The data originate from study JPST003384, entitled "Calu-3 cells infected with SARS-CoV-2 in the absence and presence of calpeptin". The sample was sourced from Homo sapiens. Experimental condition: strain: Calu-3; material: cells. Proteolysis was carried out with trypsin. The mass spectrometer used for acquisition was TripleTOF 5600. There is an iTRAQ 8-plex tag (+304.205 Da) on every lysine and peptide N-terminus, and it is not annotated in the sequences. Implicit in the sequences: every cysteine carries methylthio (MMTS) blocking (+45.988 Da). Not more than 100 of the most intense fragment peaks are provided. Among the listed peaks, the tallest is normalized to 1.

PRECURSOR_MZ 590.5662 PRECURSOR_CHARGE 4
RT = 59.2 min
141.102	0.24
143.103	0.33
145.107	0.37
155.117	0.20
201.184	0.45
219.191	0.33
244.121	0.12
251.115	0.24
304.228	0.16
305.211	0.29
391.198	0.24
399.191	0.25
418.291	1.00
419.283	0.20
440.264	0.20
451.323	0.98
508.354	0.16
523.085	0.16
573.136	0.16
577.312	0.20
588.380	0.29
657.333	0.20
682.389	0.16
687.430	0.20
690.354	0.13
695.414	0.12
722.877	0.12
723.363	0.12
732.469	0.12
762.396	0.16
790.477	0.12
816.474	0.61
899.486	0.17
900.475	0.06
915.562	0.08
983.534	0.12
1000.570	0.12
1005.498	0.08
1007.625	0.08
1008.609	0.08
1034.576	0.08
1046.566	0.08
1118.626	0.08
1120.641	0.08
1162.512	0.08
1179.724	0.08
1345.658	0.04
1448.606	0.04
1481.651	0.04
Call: LPTAEVMFCTLNTHK
Posterior probability: 99%
Other candidates: none
Modifications: only the fixed ones; Chemical formula: C90[13C]14H171N25[15N]2O28S3; Share of listed intensity explained: 38%; Backbone bonds with an ion: 7 of 14; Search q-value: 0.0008; Precursor neutral mass: 2358.236 Da; Order not shown by the fragments: P2-A4, F8-T13
Fragment assignments: y1 (451.32), y2 (588.38), y8^2 (657.33), b1 (418.29), b4 (687.43), b5 (816.47), b6 (915.56), b7 (1046.57), y6-17 (1000.57), cleaved tag (305.21)